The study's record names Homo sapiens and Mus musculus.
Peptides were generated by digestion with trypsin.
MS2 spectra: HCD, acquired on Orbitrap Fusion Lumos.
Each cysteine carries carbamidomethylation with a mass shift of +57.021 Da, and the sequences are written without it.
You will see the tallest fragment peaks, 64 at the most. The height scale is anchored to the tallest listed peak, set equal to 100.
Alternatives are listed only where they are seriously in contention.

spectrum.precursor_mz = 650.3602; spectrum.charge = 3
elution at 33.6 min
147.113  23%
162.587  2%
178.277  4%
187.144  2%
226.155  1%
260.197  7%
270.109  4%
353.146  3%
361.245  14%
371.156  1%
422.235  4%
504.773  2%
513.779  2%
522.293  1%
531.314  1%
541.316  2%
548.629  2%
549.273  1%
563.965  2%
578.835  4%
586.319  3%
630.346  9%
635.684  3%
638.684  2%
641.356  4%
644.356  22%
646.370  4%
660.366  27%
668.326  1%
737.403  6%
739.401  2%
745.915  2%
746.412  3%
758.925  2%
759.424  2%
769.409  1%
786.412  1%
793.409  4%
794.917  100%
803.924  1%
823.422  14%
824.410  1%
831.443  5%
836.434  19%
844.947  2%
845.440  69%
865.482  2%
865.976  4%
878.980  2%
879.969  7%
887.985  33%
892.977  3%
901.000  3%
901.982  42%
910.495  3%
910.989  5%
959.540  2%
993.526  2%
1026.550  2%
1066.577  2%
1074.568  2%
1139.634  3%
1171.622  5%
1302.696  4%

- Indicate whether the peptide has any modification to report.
  Nope.

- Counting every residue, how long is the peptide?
  The peptide is 17 residues long.

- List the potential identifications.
  MALRQSRLSLYPGDTIK (confidence 0.99)

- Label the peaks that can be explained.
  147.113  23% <y1>
162.587  2% <unassigned>
178.277  4% <unassigned>
187.144  2% <unassigned>
226.155  1% <unassigned>
260.197  7% <y2>
270.109  4% <internal PGD>
353.146  3% <unassigned>
361.245  14% <y3>
371.156  1% <internal PGDT>
422.235  4% <b7^2>
504.773  2% <unassigned>
513.779  2% <b9-17^2>
522.293  1% <b9^2>
531.314  1% <unassigned>
541.316  2% <unassigned>
548.629  2% <unassigned>
549.273  1% <unassigned>
563.965  2% <unassigned>
578.835  4% <b10^2>
586.319  3% <unassigned>
630.346  9% <y6>
635.684  3% <unassigned>
638.684  2% <unassigned>
641.356  4% <unassigned>
644.356  22% <p-18^3>
646.370  4% <unassigned>
660.366  27% <b11^2>
668.326  1% <unassigned>
737.403  6% <b13^2>
739.401  2% <y13^2>
745.915  2% <unassigned>
746.412  3% <unassigned>
758.925  2% <unassigned>
759.424  2% <unassigned>
769.409  1% <unassigned>
786.412  1% <unassigned>
793.409  4% <y7>
794.917  100% <b14^2>
803.924  1% <unassigned>
823.422  14% <unassigned>
824.410  1% <unassigned>
831.443  5% <unassigned>
836.434  19% <b15-18^2>
844.947  2% <unassigned>
845.440  69% <b15^2>
865.482  2% <y15-17^2>
865.976  4% <unassigned>
878.980  2% <unassigned>
879.969  7% <unassigned>
887.985  33% <unassigned>
892.977  3% <b16-18^2>
901.000  3% <y16-17^2>
901.982  42% <b16^2>
910.495  3% <unassigned>
910.989  5% <unassigned>
959.540  2% <unassigned>
993.526  2% <y9>
1026.550  2% <b9-17>
1066.577  2% <unassigned>
1074.568  2% <unassigned>
1139.634  3% <b10-17>
1171.622  5% <unassigned>
1302.696  4% <b11-17>